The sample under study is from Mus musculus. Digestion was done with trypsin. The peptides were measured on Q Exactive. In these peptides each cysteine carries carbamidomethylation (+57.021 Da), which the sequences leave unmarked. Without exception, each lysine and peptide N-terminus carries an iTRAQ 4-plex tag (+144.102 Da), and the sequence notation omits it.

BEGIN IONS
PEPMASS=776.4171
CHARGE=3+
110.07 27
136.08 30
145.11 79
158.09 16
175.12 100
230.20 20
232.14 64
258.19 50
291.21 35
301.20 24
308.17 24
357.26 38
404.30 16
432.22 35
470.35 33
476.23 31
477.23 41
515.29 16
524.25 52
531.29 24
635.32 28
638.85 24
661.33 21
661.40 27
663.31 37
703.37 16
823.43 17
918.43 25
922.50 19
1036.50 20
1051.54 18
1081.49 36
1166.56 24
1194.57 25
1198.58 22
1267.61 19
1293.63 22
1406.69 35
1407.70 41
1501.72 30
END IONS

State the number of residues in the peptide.
Length: 17 residues.

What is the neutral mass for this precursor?
First m/z − 1.00728, then × 3: 2326.229 Da.

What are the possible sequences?
- YVFKPHTDEVTALAYER: very strong

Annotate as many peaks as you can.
{"175.12": "y1 +R", "823.43": "y7", "922.50": "y8 +V", "1051.54": "y9 +E", "1166.56": "y10 +D", "1267.61": "y11 +T", "1501.72": "y13 +PH", "308.17": "b1 +Y", "638.85": "b8^2", "703.37": "b9^2 +E", "158.09": "y1-NH3", "477.23": "internal-LAYE", "110.07": "immonium H", "136.08": "immonium Y", "145.11": "intact tag"}

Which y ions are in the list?
y1, y7, y8, y9, y10, y11 and y13.

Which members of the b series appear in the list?
b1, b8 and b9.

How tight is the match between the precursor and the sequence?
Error +4.0 ppm vs. calculated m/z 776.4140.